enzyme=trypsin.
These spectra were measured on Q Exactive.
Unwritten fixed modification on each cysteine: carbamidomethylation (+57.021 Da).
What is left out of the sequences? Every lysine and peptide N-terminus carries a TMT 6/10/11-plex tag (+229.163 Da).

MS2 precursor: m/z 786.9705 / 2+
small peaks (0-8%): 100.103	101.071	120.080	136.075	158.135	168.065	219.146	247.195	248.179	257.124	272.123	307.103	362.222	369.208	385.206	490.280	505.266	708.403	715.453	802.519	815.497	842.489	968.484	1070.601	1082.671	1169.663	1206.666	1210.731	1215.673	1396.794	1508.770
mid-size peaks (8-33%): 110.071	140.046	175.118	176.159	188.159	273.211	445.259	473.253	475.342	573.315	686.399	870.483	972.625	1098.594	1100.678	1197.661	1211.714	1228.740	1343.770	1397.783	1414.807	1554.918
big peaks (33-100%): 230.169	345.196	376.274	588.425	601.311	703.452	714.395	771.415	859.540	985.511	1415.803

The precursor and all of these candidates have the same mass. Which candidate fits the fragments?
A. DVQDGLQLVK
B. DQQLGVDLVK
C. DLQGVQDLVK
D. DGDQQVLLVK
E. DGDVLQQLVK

Choose B, DQQLGVDLVK. b and y ions matched in the spectrum: 8 for A, 18 for B, 10 for C, 8 for D and 8 for E.

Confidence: secure
Peaks accounted for: 101.071 = imm(Q) | 230.169 = cleaved tag | 257.124 = internal QQ | 272.123 = internal GVD | 345.196 = b1 | 376.274 = y1 | 385.206 = internal LGVD | 445.259 = a2 | 473.253 = b2 | 475.342 = y2 | 573.315 = a3 | 588.425 = y3 | 601.311 = b3 | 686.399 = a4 | 703.452 = y4 | 714.395 = b4 | 771.415 = b5 | 802.519 = y5 | 842.489 = a6 | 859.540 = y6 | 870.483 = b6 | 968.484 = b7-17 | 972.625 = y7 | 985.511 = b7 | 1070.601 = a8 | 1082.671 = y8-18 | 1098.594 = b8 | 1100.678 = y8 | 1169.663 = a9 | 1197.661 = b9 | 1210.731 = y9-18 | 1211.714 = y9-17 | 1228.740 = y9